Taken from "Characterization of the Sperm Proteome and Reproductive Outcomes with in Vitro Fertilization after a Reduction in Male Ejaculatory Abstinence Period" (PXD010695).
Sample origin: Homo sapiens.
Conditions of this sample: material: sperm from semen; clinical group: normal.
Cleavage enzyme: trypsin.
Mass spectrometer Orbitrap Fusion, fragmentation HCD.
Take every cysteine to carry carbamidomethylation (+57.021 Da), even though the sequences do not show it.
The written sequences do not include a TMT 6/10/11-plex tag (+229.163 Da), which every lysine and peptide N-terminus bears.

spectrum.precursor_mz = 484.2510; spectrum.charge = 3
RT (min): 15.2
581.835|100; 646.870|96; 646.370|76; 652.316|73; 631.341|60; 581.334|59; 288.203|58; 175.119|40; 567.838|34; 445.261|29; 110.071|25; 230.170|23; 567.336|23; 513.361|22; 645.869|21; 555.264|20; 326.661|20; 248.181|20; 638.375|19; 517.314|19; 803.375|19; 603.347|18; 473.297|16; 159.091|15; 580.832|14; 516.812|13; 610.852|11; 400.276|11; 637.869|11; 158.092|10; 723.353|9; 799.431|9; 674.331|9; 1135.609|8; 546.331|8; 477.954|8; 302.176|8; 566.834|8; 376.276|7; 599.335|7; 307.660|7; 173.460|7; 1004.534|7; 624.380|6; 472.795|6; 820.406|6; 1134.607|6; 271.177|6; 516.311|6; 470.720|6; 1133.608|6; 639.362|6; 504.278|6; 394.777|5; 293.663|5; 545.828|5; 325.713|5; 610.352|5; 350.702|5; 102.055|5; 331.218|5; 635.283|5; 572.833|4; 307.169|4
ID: TNWPAPGGHER (confidence 99%)
Bond coverage: 7 of 10
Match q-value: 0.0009
Organism: Homo sapiens
Peak labels:
175.119	y1
555.264	y5
652.316	y6
326.661	y6++
723.353	y7
820.406	y8
331.218	b1
445.261	b2
631.341	b3
799.431	b5
158.092	y1-NH3
635.283	y6-NH3
803.375	y8-NH3
603.347	a3
102.055	imm. E
110.071	imm. H
159.091	imm. W
230.170	tag ion